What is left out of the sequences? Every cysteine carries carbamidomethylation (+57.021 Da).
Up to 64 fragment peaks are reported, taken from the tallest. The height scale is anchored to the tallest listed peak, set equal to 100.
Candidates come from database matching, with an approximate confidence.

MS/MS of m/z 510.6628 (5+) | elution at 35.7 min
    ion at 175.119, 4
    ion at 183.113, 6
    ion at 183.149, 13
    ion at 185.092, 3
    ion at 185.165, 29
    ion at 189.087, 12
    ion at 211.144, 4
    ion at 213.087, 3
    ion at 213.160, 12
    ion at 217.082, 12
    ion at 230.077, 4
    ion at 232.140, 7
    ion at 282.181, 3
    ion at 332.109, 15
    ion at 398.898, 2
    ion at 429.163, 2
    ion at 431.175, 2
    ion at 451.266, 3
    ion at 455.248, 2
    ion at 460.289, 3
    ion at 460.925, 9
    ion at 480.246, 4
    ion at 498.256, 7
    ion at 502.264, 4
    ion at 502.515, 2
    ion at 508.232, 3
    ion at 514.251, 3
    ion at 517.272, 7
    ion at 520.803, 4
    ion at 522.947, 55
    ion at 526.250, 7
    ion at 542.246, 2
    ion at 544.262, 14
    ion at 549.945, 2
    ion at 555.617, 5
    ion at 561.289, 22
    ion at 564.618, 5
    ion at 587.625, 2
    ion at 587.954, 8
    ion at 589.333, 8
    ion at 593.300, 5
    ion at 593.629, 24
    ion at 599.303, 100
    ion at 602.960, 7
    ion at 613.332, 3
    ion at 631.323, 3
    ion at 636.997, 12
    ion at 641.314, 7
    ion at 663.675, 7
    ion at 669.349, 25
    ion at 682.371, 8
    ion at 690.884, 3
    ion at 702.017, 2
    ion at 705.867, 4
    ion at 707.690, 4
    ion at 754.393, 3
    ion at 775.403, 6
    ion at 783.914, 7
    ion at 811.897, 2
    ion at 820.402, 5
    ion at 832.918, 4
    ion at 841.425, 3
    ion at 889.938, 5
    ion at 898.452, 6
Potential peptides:
* LVSEDPINDGEWHRVTALREGR (confidence 99%)
Modifications: none; Monoisotopic mass: 2548.2782 Da; Precursor mass error: -0.2 ppm; Matched intensity: 78%; Species: Homo sapiens; Neutral mass: 2548.278 Da
Fragment assignments:
175.119	y1
232.140	y2
451.266	y8²⁺
398.898	y10³⁺
690.884	y11²⁺
460.925	y11³⁺
783.914	y13²⁺
522.947	y13³⁺
841.425	y14²⁺
561.289	y14³⁺
898.452	y15²⁺
599.303	y15³⁺
636.997	y16³⁺
669.349	y17³⁺
707.690	y18³⁺
213.160	b2
544.262	b5
641.314	b6
754.393	b7
520.803	y9-NH3²⁺
589.333	y10-NH3²⁺
682.371	y11-NH3²⁺
775.403	y13-NH3²⁺
832.918	y14-NH3²⁺
889.938	y15-NH3²⁺
282.181	b3-H2O
526.250	b5-H2O
185.165	a2
183.149	internal PI-CO
185.092	internal DP-CO
189.087	internal SE-CO
211.144	internal PI
213.087	internal DP
217.082	internal SE
230.077	internal ND
332.109	internal SED
429.163	internal SEDP
431.175	internal VSED
480.246	internal WHR

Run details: Sampled organism(s): Homo sapiens. Sample conditions: strain: primary adipose-derived stem cells; medium: StemPro E8 serum- and albumin-free medium; time: 24 h preconditioning; method: nanoUPLC C18 reversed phase, Q Exactive Plus, positive mode, label-free. The proteins had been digested by trypsin. Peptides were fragmented with HCD.